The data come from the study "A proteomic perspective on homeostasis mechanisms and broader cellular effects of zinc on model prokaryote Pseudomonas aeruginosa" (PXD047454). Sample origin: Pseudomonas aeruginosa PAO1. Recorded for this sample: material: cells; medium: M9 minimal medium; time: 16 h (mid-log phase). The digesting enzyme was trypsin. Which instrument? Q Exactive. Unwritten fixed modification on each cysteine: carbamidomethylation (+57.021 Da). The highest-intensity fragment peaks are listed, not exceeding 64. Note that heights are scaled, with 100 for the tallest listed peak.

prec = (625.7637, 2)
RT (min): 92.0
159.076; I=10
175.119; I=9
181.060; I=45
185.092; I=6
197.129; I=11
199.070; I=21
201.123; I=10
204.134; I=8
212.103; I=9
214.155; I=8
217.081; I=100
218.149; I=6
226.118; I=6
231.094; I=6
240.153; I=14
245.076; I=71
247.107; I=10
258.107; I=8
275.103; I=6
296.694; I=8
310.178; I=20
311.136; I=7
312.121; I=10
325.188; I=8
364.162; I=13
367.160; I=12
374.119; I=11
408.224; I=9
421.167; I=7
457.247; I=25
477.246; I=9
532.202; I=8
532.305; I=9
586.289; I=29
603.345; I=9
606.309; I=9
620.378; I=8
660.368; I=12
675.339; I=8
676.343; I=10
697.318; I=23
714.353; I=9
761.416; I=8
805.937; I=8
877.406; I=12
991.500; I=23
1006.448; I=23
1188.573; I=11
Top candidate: DEEYQEFYK
Posterior probability: 99%
Formula: C57H75N11O21; Error: -0.8 ppm; Bond coverage: 6 of 8; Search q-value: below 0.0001; Protein match: Chaperone protein HtpG (htpG, Q9I3C5); Protein positions: 249-257
Assigned peaks: 310.18 (y2), 457.25 (y3), 586.29 (y4), 714.35 (y5), 877.41 (y6), 1006.45 (y7), 245.08 (b2), 374.12 (b3), 697.32 (y5-NH3), 217.08 (a2), 258.11 (int. QE)